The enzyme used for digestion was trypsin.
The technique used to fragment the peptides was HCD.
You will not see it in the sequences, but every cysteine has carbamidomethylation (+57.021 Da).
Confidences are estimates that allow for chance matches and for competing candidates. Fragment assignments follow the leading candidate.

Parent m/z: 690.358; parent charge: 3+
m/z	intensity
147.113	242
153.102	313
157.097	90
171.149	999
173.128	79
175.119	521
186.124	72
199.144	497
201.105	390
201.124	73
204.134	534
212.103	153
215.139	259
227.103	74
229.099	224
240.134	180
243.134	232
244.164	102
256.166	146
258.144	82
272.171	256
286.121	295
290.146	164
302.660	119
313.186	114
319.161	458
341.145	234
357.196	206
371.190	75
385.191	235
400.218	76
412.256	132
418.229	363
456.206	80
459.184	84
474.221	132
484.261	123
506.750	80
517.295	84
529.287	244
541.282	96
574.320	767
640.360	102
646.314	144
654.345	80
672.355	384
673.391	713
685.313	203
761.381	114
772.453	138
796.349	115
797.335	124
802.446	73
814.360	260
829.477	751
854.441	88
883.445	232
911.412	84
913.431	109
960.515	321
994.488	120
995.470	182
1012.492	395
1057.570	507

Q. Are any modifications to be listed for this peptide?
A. None.

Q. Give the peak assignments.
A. y1 at 147.11, y2 at 204.13, y3 at 319.16, y4 at 418.23, y5 at 517.30, y6 at 574.32, y7 at 673.39, y8 at 772.45, y9 at 829.48, y10 at 960.52, y11 at 1057.57, y11(2+) at 529.29, b2 at 199.14, b6 at 672.36, b8 at 883.45, b9 at 1012.49, b9(2+) at 506.75, y2-H2O at 186.12, y4-H2O at 400.22, y4-NH3(2+) at 201.11, b6-H2O at 654.35, b9-H2O at 994.49, b9-NH3 at 995.47, a2 at 171.15, int. GV at 157.10, int. PN at 212.10, int. EP at 227.10, int. PM at 229.10, int. EK-H2O at 240.13, int. GVV at 256.17, int. EK at 258.14, int. PMG at 286.12, int. GVVG at 313.19, int. PNE at 341.15, int. GVVD at 371.19, int. PMGV at 385.19, int. EKTD at 474.22, int. PMGVV at 484.26, int. PMGVVG at 541.28

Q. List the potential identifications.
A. VVEKTDPNEPMGVVGVVDGK, 99%